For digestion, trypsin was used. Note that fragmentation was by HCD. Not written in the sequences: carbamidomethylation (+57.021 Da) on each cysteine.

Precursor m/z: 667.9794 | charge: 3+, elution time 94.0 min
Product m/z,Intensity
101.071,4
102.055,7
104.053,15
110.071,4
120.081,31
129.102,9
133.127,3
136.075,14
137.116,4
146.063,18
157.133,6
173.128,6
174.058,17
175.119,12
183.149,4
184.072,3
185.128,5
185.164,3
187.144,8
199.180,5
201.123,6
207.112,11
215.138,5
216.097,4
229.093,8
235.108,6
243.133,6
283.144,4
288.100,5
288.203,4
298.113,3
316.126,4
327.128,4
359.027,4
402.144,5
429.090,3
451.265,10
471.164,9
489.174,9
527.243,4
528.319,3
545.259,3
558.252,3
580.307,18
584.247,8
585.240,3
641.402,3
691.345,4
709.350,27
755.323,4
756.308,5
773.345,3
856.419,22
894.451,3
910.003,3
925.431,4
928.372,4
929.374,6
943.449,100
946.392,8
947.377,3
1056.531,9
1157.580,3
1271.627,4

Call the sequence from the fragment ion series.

From precursor m/z 667.9794 and charge 3+, the neutral mass comes to 2000.916 Da.

Reading the y ions from the C-terminus, with water plus a proton (19.018) as the start:
y1 175.119: +156.101 = R
y2 288.203: +113.084 = L/I
y3 451.265: +163.062 = Y
y4 580.307: +129.042 = E
y5 709.350: +129.043 = E
y6 856.419: +147.069 = F
y7 943.449: +87.030 = S
y8 1056.531: +113.082 = L/I
y9 1157.580: +101.049 = T
y10 1271.627: +114.047 = N
Going from the last y ion to the whole peptide (MH+): 730.30 = a gap (residues unknown)

Start at 1.007 (a proton) and follow the b series from the N-terminus:
b1 174.058: +173.051 = M with the terminal +42.01
b2 288.100: +114.042 = N
b3 402.144: +114.044 = N
b4 489.174: +87.030 = S
b? 946.392: +457.218 = a gap (residues unknown)

Given the precursor mass, the b ion at 489.174 and the y ion at 1271.627 break bonds that are 242.13 apart: a gap that fits E + L/I, or K + N (order open)

What the steps support is [Acetyl]-MNNS[242.13]NTLSFEEYLR; they leave the rest open. L stands for leucine or isoleucine, which have the same mass.

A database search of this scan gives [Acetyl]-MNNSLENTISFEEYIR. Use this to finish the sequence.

LE accounts for the 242.13 gap (calc. 242.127).
Total: 2000.915 Da calculated, 2000.916 Da from the precursor.

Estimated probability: 99%
Peak identities:
102.055 → imm. E
104.053 → imm. M
120.081 → imm. F
136.075 → imm. Y
146.063 → a1
173.128 → int SL-CO
174.058 → b1
175.119 → y1
187.144 → int TI-CO
201.123 → int SL
207.112 → int SF-CO
215.138 → int TI
216.097 → int NT
229.093 → int NN
235.108 → int SF
243.133 → int LE
288.100 → b2
288.203 → y2
298.113 → int NNS-H2O
316.126 → int NNS
402.144 → b3
451.265 → y3
471.164 → b4-H2O
489.174 → b4
580.307 → y4
584.247 → b5-H2O
691.345 → y5-H2O
709.350 → y5
856.419 → y6
925.431 → y7-H2O
928.372 → b8-H2O
943.449 → y7
946.392 → b8
1056.531 → y8
1157.580 → y9
1271.627 → y10